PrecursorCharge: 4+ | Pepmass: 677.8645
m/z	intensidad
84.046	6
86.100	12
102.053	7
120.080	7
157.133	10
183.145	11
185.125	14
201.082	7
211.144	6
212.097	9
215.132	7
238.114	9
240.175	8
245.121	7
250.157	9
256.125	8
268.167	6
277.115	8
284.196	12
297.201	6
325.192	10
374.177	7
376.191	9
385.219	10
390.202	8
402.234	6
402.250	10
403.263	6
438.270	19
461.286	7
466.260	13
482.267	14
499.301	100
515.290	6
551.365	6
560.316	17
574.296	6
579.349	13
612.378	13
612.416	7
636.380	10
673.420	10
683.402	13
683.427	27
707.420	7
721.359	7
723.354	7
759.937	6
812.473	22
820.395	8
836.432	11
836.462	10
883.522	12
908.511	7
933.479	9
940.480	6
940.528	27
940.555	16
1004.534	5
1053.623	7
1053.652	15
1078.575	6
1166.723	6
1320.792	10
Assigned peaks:
* 402.250 = y4
* 499.301 = y5
* 250.157 = y5(2+)
* 612.378 = y6
* 683.427 = y7
* 812.473 = y8
* 883.522 = y9
* 940.528 = y10
* 1053.623 = y11
* 1320.792 = y14
* 759.937 = y16(2+)
* 185.125 = b2
* 284.196 = b3
* 560.316 = b5
* 933.479 = b8
* 1004.534 = b9
* 385.219 = y4-17
* 482.267 = y5-17
* 157.133 = a2
* 211.144 = int(PI)
* 268.167 = int(GPI)
* 325.192 = int(LPGG)
* 374.177 = int(EIM)
* 376.191 = int(VFE)
* 390.202 = int(FEI)
* 84.046 = immonium E-18
* 86.100 = immonium L/I
* 120.080 = immonium F
Best candidate: AIVFEIMEAGEPTGPILGAEALPGGLR
Probability correct: 0.90
Also possible: -
Elemental formula: C122H198N30O37S | Precursor mass error: +1.3 ppm | Protein match: Microtubule-associated protein 1A (MAP1A, P78559) | Taxon: Homo sapiens | Observed mass: 2707.429 Da | Order taken from the database: A1-I2, F4-E5, I6-E8, G10-E11, P12-T13, G14-I16, G24-R27

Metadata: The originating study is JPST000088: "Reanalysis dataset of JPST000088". Taxonomy: Homo sapiens. Protein cleavage by trypsin. For these measurements the instrument was TripleTOF 5600.